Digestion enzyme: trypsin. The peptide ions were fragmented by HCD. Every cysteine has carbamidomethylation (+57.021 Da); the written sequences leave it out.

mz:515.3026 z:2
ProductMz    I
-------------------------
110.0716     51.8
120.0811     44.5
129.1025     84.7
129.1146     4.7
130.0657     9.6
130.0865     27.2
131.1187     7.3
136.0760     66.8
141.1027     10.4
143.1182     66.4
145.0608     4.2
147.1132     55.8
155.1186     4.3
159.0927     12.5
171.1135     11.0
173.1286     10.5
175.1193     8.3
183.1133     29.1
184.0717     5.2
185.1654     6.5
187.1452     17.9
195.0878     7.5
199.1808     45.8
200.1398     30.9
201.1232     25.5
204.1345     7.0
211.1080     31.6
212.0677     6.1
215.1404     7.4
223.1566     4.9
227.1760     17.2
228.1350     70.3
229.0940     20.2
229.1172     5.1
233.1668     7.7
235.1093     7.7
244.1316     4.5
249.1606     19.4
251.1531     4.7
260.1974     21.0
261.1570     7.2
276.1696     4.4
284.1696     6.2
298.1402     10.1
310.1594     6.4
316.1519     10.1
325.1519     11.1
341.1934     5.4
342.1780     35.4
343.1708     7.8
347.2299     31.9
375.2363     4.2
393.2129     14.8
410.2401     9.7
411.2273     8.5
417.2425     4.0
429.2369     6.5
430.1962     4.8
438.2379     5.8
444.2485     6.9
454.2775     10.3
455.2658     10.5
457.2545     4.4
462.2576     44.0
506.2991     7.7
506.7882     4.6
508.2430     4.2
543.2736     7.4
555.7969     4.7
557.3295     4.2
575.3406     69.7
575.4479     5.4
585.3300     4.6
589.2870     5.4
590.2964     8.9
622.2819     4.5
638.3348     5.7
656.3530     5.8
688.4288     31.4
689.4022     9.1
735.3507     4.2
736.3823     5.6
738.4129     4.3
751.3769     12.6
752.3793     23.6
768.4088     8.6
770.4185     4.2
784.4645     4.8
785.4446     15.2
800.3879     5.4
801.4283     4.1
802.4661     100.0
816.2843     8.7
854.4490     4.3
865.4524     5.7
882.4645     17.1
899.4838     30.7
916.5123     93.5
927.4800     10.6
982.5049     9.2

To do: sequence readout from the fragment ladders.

Precursor m/z 515.3026 at 2+ works out to 1028.591 Da neutral mass.

From the C-terminus, the y series, with water plus one proton (19.018) as its origin:
y1 147.1132: +128.0954 = K
y2 260.1974: +113.0842 = L/I
y3 347.2299: +87.0325 = S
y4 462.2576: +115.0277 = D
y5 575.3406: +113.0830 = L/I
y6 688.4288: +113.0882 = L/I
y7 802.4661: +114.0373 = N
y8 916.5123: +114.0462 = N
What remains between the final y ion and the whole peptide (MH+)? 113.09 = L/I

Series: b; read from: N-terminus; start: a proton (1.007):
b2 228.1350: +227.1277 = perhaps A + R, or L/I + N, or Q + V (order unknown)
b3 342.1780: +114.0430 = N
b4 455.2658: +113.0878 = L/I

INNLIDSIK is the matched peptide, and its calculated mass is 1028.587 Da. The steps do not tell L from I, so the letters chosen there are not shown by the ladders.

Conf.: 99%
Ions assigned: 802.4661 -> y7, 916.5123 -> y8, 129.1025 -> y1-18, 228.1350 -> b2, 575.3406 -> y5, 147.1132 -> y1, 199.1808 -> internal LI-28, 462.2576 -> y4, 342.1780 -> b3, 347.2299 -> y3, 211.1080 -> b2-17, 688.4288 -> y6, 200.1398 -> a2, 899.4838 -> y8-17, 183.1133 -> internal SI-18, 130.0865 -> y1-17, 201.1232 -> internal SI, 260.1974 -> y2, 229.0940 -> internal NN, 227.1760 -> internal LI, 785.4446 -> y7-17, 325.1519 -> b3-17, 455.2658 -> b4, 173.1286 -> internal SI-28, 316.1519 -> internal IDS, 298.1402 -> internal IDS-18, 506.2991 -> precursor-18^2+, 444.2485 -> y4-18, 429.2369 -> internal LIDS, 438.2379 -> b4-17, 229.1172 -> internal ID, 784.4645 -> y7-18, 506.7882 -> precursor-17^2+, 557.3295 -> y5-18